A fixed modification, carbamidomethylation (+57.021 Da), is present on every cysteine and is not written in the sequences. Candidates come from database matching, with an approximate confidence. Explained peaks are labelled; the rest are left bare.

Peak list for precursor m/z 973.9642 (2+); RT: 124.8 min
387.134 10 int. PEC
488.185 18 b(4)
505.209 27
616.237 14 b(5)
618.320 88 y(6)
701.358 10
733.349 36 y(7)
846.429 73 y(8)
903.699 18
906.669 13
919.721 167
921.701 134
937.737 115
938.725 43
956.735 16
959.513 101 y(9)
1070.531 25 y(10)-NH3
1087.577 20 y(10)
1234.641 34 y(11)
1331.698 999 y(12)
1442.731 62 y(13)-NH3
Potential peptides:
1. TPECQPFQLLDAEVSGR: very strong
Modifications: only the fixed ones; Molecular formula: C83H131N23O29S; Calculated monoisotopic mass: 1945.9204 Da; Precursor mass error: -3.4 ppm; Bond coverage: 8 of 16; Protein: PPM-type phosphatase domain-containing protein (CHLRE_04g212300v5, A0A2K3DTX8); Residues: 443-459; Neutral mass: 1945.914 Da

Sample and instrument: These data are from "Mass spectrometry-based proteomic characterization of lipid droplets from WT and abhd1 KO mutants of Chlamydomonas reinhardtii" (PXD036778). The specimen is from Chlamydomonas reinhardtii. The sample: material: isolated lipid droplets; treatment: nitrogen starvation; genotype: wild type. The sample was digested using trypsin. Analysis was carried out on Q Exactive HF.